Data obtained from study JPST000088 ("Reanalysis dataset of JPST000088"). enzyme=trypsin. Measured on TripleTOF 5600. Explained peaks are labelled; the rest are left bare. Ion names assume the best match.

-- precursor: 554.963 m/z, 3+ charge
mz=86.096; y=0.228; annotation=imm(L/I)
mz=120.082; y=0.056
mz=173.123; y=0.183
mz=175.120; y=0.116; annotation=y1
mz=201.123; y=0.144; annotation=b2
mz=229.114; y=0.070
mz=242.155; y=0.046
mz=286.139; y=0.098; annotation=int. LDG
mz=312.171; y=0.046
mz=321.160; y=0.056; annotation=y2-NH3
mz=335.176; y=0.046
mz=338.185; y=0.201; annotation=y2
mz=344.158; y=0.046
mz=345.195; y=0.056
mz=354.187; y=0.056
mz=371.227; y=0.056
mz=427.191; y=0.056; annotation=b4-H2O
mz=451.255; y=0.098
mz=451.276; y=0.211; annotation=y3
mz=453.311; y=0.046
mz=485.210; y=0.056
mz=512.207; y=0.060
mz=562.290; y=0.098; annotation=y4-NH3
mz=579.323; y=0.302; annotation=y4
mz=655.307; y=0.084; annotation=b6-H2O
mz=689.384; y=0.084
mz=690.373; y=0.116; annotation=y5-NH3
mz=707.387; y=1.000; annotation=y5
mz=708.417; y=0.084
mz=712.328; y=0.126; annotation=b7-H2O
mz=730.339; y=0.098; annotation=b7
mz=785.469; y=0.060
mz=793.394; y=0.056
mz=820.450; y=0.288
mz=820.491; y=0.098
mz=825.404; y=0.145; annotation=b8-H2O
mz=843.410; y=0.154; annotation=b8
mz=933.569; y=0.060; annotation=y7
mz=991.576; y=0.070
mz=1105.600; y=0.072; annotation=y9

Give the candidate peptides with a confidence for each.
TVEDLDGLIQQIYR [confident, 99%]

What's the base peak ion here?
m/z 707.387 is identified as y5, representing the last 5 residues (QQIYR), charge 1+.